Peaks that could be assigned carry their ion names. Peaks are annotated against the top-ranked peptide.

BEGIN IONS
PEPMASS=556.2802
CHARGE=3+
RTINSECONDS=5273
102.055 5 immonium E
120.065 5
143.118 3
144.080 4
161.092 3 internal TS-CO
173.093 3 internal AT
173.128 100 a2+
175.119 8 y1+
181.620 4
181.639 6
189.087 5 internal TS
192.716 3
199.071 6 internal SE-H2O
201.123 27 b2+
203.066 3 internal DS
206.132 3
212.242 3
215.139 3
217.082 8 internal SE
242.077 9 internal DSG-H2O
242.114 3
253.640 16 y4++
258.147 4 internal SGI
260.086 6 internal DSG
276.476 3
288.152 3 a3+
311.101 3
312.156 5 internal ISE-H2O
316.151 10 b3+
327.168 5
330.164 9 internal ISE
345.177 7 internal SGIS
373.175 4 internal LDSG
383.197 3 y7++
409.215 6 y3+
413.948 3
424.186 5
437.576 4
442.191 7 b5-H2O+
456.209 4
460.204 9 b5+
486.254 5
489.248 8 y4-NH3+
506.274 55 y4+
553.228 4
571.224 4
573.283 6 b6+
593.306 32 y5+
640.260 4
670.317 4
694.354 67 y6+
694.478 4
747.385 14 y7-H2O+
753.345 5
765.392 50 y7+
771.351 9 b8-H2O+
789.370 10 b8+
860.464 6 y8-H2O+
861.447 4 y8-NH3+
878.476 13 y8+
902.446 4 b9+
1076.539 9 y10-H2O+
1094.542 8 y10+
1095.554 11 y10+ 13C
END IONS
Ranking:
* SLDSGISEIATSPSFR (0.99)
Mods: none
Molecular formula: C71H115N19O27
Monoisotopic mass: 1665.8210 Da
Mass error: -1.3 ppm
Share of listed intensity explained: 86%
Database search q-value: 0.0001
Stretches of unproven order: S1-L2, S4-G5, S7-E8, S14-F15

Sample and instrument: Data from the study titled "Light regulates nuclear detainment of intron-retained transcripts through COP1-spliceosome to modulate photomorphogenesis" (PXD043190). The analysed material came from Arabidopsis thaliana. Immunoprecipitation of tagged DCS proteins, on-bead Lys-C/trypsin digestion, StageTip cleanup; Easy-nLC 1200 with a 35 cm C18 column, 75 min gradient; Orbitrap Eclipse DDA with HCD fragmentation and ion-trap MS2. Conditions of this sample: genotype: DCS1 overexpression (YFP tag); treatment: immunoprecipitation bait DCS1 (YFP tag). The digesting enzyme was trypsin. Fragmentation type: HCD.